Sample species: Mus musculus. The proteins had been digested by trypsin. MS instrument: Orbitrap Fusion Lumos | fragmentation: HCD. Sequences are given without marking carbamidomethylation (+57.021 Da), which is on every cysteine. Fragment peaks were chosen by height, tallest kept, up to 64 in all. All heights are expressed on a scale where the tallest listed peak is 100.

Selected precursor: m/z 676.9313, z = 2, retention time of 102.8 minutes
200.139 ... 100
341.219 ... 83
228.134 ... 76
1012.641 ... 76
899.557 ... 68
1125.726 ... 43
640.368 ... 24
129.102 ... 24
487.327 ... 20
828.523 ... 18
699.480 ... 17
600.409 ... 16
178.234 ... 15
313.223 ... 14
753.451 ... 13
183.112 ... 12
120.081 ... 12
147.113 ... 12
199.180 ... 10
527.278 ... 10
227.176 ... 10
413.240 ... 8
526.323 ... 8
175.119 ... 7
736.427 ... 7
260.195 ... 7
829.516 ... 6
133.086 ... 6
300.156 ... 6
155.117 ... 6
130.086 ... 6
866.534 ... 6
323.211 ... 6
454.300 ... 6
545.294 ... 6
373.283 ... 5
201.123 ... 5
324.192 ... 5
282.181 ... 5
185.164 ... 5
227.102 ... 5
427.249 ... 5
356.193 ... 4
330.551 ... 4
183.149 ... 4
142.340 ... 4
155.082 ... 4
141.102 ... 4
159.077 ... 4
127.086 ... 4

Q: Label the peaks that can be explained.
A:
* 147.113 = y1 +K
* 260.195 = y2 +I
* 373.283 = y3 +I
* 487.327 = y4 +N
* 600.409 = y5 +I
* 699.480 = y6 +V
* 828.523 = y7 +E
* 899.557 = y8 +A
* 1012.641 = y9 +L
* 1125.726 = y10 +L
* 228.134 = b2 +NL
* 341.219 = b3 +L
* 454.300 = b4 +L
* 753.451 = b7 +AEV
* 866.534 = b8 +I
* 129.102 = y1-H2O
* 130.086 = y1-NH3
* 323.211 = b3-H2O
* 324.192 = b3-NH3
* 736.427 = b7-NH3
* 200.139 = a2
* 313.223 = a3
* 199.180 = internal LL-CO
* 227.176 = internal LL
* 300.156 = internal AEV
* 413.240 = internal LAEV

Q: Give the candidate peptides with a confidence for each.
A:
- NLLLAEVINIIK, 99%